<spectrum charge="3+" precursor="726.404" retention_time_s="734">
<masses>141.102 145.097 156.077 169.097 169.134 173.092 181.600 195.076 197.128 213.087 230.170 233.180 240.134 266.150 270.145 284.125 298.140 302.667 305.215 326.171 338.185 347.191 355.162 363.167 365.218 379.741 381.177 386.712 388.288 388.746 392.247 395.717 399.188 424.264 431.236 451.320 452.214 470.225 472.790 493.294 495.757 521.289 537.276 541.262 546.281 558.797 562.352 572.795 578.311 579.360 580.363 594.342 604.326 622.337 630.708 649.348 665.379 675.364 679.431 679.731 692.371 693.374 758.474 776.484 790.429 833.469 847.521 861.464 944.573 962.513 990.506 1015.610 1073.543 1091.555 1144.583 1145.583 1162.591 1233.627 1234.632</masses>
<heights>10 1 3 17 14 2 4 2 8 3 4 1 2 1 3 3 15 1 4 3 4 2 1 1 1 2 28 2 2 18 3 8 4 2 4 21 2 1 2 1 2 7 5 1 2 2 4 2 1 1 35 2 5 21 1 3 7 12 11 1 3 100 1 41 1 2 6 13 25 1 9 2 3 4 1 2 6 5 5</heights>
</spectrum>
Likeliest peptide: [+304.2071]-SETAPAETAAPAPVEK[+304.2071] (confidence 99%)
PTMs: a TMTpro tag on the N-terminus and a TMTpro tag on K16; Chemical formula: C83[13C]14H159N19[15N]4O32; Theoretical neutral mass: 2176.1873 Da; Bond coverage: 15 of 15; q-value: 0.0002; Residues the ladder does not order: none
Ion assignments: internal AP-CO (141.102), internal TA-CO (145.097), internal AP (169.097), internal PV-CO (169.134), internal TA (173.092), internal PV (197.128), internal APA (240.134), internal PAP (266.150), internal TAP (270.145), internal PAE (298.140), cleaved tag (305.215), internal PVE (326.171), internal PAPV (365.218), y4-H2O^2+ (379.741), y4^2+ (388.746), b1 (392.247), internal ETAP (399.188), y5^2+ (424.264), y1 (451.320), internal PAETA (470.225), y6^2+ (472.790), a2 (493.294), b2 (521.289), internal PAETAA (541.262), y2-H2O (562.352), y2 (580.363), b3-H2O (604.326), b3 (622.337), a4 (665.379), b4-H2O (675.364), y3 (679.431), b4 (693.374), y4-H2O (758.474), y4 (776.484), b5 (790.429), a6 (833.469), y5 (847.521), b6 (861.464), y6 (944.573), a7 (962.513), b7 (990.506), y7 (1015.610), b8-H2O (1073.543), b8 (1091.555), b9-H2O (1144.583), b9-H2O M+1 (1145.583), b9 (1162.591), b10 (1233.627), b10 M+1 (1234.632)

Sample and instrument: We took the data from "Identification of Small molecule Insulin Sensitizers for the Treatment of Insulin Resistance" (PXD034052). Origin (species): Mus musculus. Experimental condition: multiplex: pooled TMTpro-16plex channels of mixed experimental conditions. Proteolytic enzyme: trypsin. Acquisition details: instrument Orbitrap Eclipse, fragmentation HCD.